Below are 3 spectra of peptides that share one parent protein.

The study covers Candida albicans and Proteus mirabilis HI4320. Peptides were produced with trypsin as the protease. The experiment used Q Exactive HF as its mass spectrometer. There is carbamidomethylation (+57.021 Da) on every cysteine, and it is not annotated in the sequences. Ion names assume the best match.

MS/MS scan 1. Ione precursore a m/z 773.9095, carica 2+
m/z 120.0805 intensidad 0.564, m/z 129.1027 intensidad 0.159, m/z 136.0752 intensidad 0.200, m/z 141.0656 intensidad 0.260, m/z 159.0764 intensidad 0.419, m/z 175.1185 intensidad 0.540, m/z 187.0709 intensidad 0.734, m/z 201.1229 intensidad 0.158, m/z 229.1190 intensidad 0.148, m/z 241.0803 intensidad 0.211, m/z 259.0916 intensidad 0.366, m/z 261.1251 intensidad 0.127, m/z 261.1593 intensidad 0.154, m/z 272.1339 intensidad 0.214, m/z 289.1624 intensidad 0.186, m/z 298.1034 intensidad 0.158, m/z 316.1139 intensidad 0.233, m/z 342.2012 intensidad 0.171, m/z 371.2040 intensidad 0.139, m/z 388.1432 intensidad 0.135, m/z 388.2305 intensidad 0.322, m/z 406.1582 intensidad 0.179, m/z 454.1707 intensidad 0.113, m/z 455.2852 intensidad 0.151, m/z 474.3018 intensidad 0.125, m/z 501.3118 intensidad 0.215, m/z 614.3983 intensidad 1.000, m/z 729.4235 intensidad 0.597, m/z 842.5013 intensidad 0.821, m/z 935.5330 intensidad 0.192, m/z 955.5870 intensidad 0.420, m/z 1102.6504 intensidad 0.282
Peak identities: 120.0805 (imm F); 159.0764 (a_2); 175.1185 (y_1); 187.0709 (b_2); 201.1229 (internal LD-CO); 229.1190 (internal LD); 241.0803 (internal EE-H2O); 259.0916 (internal EE); 261.1593 (internal FL); 272.1339 (y_2-NH3); 289.1624 (y_2); 298.1034 (b_3-H2O); 316.1139 (b_3); 342.2012 (internal LLD); 371.2040 (y_3-NH3); 388.2305 (y_3); 406.1582 (internal EEF); 455.2852 (internal LLDL); 501.3118 (y_4); 614.3983 (y_5); 729.4235 (y_6); 842.5013 (y_7); 955.5870 (y_8); 1102.6504 (y_9)
Best hit: GEEEFLLDLIVNR
Confidence: 99%

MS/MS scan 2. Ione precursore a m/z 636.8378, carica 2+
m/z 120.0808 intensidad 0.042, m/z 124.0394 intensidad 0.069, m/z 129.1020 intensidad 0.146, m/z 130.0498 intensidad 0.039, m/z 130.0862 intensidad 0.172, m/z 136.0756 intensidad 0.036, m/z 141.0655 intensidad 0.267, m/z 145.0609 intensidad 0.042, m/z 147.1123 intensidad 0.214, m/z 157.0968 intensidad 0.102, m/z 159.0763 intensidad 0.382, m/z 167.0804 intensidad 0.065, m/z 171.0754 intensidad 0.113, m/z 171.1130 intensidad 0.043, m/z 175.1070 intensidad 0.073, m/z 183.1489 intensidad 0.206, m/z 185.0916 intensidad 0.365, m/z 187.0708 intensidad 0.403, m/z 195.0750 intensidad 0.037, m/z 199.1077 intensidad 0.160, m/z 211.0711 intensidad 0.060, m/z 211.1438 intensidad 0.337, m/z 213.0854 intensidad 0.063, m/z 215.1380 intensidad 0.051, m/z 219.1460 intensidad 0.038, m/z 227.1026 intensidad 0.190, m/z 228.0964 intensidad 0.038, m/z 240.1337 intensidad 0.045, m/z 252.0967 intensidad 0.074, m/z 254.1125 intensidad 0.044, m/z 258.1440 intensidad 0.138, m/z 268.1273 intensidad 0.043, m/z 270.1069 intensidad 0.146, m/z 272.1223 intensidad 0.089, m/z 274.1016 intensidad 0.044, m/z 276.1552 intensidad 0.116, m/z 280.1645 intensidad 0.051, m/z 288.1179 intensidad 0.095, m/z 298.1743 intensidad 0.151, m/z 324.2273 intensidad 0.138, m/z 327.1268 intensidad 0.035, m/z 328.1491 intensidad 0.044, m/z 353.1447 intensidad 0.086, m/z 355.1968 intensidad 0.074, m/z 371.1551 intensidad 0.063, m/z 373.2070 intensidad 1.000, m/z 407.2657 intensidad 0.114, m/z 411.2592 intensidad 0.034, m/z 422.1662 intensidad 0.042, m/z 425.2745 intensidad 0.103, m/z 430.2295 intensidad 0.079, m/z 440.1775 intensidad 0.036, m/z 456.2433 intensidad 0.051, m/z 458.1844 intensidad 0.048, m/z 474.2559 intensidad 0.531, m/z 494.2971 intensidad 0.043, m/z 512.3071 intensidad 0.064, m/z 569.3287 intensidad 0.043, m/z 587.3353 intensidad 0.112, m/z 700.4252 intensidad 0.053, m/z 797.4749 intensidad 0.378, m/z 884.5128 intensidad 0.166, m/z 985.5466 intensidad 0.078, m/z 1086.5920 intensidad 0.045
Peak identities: 129.1020 (y_1-H2O); 130.0862 (y_1-NH3); 147.1123 (y_1); 157.0968 (internal SP-CO); 159.0763 (a_2); 167.0804 (internal SP-H2O); 171.1130 (internal TP-CO); 183.1489 (internal PL-CO); 185.0916 (internal SP); 187.0708 (b_2); 199.1077 (internal TP); 211.1438 (internal PL); 215.1380 (internal IT); 227.1026 (internal PE); 258.1440 (y_2-H2O); 270.1069 (b_3-H2O); 276.1552 (y_2); 280.1645 (internal SPL-H2O); 288.1179 (b_3); 298.1743 (internal SPL); 324.2273 (internal PLI); 328.1491 (internal TPE); 355.1968 (y_3-H2O); 371.1551 (b_4-H2O); 373.2070 (y_3); 411.2592 (internal SPLI); 425.2745 (internal PLIT); 456.2433 (y_4-H2O); 458.1844 (b_5-H2O); 474.2559 (y_4); 569.3287 (y_5-H2O); 587.3353 (y_5); 700.4252 (y_6); 797.4749 (y_7); 884.5128 (y_8); 985.5466 (y_9); 1086.5920 (y_10)
Best hit: GETTSPLITPEK
Confidence: 99%

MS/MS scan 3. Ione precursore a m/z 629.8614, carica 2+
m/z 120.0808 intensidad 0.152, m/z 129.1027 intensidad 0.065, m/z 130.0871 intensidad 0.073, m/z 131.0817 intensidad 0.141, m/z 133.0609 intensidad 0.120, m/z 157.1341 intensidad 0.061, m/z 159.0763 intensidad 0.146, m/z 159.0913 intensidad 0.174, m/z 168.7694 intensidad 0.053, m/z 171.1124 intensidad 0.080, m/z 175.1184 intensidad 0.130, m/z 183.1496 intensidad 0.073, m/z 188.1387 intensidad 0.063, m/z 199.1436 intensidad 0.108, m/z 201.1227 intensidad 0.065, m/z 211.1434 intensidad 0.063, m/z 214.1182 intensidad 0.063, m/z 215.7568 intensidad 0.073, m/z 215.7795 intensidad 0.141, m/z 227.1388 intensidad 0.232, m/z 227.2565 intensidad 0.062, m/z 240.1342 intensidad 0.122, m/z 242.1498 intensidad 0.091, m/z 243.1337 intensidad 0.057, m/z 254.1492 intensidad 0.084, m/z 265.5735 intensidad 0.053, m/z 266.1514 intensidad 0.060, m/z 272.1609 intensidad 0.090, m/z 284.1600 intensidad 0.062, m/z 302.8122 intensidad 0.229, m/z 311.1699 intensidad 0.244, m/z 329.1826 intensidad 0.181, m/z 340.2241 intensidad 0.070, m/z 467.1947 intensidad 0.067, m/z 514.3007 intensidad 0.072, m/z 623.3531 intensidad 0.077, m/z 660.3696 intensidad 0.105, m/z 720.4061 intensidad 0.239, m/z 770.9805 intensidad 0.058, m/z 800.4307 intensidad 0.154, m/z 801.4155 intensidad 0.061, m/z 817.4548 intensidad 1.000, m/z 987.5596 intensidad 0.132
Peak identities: 120.0808 (imm F); 131.0817 (a_2); 159.0763 (b_2); 171.1124 (internal LG); 175.1184 (y_1); 183.1496 (internal LP-CO); 211.1434 (internal LP); 242.1498 (internal ALG); 254.1492 (b_3-H2O); 272.1609 (b_3); 311.1699 (b_4-H2O); 329.1826 (b_4); 623.3531 (y_5); 720.4061 (y_6); 800.4307 (y_7-NH3); 817.4548 (y_7); 987.5596 (y_9)
Best hit: SALGLPPSTLFR
Confidence: 99%

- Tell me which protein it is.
  Aconitate hydratase B (acnB, B4F0Y3, Proteus mirabilis).

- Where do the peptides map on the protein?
  GEEEFLLDLIVNR (40-52), GETTSPLITPEK (74-85), SALGLPPSTLFR (359-370).

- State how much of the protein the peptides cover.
  The coverage comes to 37 of 865 residues, or 4%.